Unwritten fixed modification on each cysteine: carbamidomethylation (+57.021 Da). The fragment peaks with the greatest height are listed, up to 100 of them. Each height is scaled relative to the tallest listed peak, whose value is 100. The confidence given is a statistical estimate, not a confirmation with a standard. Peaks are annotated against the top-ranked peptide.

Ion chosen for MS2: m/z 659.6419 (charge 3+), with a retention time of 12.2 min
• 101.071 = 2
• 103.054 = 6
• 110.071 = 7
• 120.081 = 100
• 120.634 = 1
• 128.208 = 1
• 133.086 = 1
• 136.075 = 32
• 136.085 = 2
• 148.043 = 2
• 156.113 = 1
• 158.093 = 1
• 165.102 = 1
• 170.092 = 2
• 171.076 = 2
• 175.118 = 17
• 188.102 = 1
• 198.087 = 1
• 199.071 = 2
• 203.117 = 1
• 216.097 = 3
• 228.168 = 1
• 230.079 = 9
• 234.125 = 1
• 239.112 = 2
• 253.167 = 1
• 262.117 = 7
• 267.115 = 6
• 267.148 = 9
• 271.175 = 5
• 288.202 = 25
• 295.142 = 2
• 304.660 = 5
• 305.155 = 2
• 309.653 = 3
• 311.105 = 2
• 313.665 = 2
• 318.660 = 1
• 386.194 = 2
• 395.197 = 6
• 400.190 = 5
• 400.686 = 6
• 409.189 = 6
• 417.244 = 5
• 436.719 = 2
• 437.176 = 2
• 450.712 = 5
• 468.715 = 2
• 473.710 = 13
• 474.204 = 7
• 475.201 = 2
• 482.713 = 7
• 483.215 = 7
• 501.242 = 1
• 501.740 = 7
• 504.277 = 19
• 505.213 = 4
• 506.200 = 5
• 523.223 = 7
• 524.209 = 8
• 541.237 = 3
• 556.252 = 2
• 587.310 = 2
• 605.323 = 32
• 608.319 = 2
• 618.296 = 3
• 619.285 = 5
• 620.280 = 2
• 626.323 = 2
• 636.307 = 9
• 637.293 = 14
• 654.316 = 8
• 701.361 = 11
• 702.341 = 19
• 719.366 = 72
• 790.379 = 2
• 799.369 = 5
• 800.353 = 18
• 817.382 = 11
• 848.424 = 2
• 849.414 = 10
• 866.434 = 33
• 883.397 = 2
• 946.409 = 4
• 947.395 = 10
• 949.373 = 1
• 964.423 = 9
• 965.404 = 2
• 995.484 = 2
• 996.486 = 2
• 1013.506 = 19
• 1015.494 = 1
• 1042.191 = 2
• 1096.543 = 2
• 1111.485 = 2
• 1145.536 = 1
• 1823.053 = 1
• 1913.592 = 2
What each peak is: 175.118 = y1; 288.202 = y2; 417.244 = y3; 504.277 = y4; 605.323 = y5; 719.366 = y6; 866.434 = y7; 1013.506 = y8; 216.097 = b2; 541.237 = b5; 654.316 = b6; 817.382 = b7; 964.423 = b8; 482.713 = b8++; 1111.485 = b9; 556.252 = b9++; 158.093 = y1-NH3; 271.175 = y2-NH3; 587.310 = y5-H2O; 701.361 = y6-H2O; 702.341 = y6-NH3; 848.424 = y7-H2O; 849.414 = y7-NH3; 995.484 = y8-H2O; 1096.543 = y9-CH4SO; 198.087 = b2-H2O; 199.071 = b2-NH3; 437.176 = b4-NH3; 523.223 = b5-H2O; 524.209 = b5-NH3; 262.117 = b5-H2O++; 636.307 = b6-H2O; 637.293 = b6-NH3; 318.660 = b6-H2O++; 799.369 = b7-H2O; 800.353 = b7-NH3; 400.190 = b7-H2O++; 946.409 = b8-H2O; 947.395 = b8-NH3; 473.710 = b8-H2O++; 474.204 = b8-NH3++; 101.071 = a1; 188.102 = a2; 626.323 = a6; 239.112 = int(TH); 267.148 = int(FF-CO); 295.142 = int(FF); 311.105 = int(YM[Oxidation]); 409.189 = int(FFN); 501.242 = int(HSIY); 110.071 = immonium H; 120.081 = immonium F; 136.075 = immonium Y; 483.215 = b8++ iso1; 996.486 = y8-H2O iso1
Top hit: QSTHSIYM[Oxidation]FFNTSELR - very strong
PTMs: oxidation on M8
Monoisotopic mass: 1975.9098 Da
Precursor error: -3.0 ppm
Backbone bonds with an ion: 12 of 15
From protein: Transforming growth factor beta-1 proprotein (TGFB1, P01137)
Protein's organism: Homo sapiens
Observed mass: 1975.904 Da

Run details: In terms of species, the sample is from Homo sapiens. The study examines whether PAD2 enzymatically citrullinates the latency-associated peptide (LAP) of TGF-beta1 and maps the modified arginines. LAP incubated with PAD2 is compared with LAP alone by LC-MS/MS, partly using inclusion-list acquisition. Sample details: material: recombinant latency-associated peptide of TGF-beta1; treatment: PAD2 citrullination. The protease used was trypsin. Spectra were acquired by HCD fragmentation.